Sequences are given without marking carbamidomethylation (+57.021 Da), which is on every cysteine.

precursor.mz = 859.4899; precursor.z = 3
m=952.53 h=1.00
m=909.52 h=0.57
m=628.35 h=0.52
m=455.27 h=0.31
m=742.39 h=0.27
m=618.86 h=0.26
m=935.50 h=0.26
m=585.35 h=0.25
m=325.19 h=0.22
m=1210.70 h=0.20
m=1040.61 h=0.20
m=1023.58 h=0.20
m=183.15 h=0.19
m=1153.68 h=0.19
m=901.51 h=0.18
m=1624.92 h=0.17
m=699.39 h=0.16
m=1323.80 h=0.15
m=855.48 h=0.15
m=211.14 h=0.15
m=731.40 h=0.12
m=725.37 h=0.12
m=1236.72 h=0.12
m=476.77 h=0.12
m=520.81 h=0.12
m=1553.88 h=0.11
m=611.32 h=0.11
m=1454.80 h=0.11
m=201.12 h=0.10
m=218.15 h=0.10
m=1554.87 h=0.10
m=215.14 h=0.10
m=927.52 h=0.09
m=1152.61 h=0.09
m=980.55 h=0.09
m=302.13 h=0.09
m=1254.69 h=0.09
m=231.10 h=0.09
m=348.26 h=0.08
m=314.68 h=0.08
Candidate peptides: not identified
Measured neutral mass: 2575.448 Da

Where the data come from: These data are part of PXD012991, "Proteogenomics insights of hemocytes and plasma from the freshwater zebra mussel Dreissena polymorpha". In terms of species, the sample is from Dreissena polymorpha. Protease: trypsin. The spectra were recorded on Q Exactive.